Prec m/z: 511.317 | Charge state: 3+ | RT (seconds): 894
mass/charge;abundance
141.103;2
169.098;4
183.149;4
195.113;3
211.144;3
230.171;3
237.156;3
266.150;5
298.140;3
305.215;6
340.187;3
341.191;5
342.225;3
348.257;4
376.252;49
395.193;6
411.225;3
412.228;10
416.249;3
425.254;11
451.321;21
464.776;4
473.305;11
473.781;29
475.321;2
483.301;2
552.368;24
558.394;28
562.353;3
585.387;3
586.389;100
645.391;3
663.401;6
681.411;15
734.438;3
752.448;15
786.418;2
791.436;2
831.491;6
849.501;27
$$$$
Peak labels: 586.389: b3+; 376.252: b1+; 473.781: y6++; 558.394: a3+; 849.501: y5+; 552.368: y2+; 451.321: y1+; 752.448: y4+; 681.411: y3+; 425.254: y5++; 473.305: b2+; 663.401: y3-H2O+; 831.491: y5-H2O+; 395.193: internal-PPAE; 305.215: whole tag; 266.150: internal-PPA; 464.776: y6-H2O++; 169.098: internal-PA; 183.149: internal-PL-CO; 348.257: a1+; 298.140: internal-PAE; 734.438: y4-H2O+; 416.249: y5-H2O++; 195.113: internal-PP; 211.144: internal-PL; 141.103: internal-PA-CO
Top hit: (tmtpro)-APLPPAETK(tmtpro), 99%
Modified residues: a TMTpro tag on the N-terminus and a TMTpro tag on K9
Chemical formula: C58[13C]14H120N12[15N]4O19
Theoretical neutral mass: 1530.9267 Da
Cleavages seen: 8 of 8
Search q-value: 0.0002
Source protein: Cordon-bleu protein-like 1 (Cobll1, Q3UMF0)
Position in protein: 65-73

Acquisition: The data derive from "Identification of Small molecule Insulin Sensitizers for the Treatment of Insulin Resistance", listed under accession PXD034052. Derived from Mus musculus. The peptides result from digestion with trypsin. Fragment spectra were generated by HCD and measured on Orbitrap Eclipse.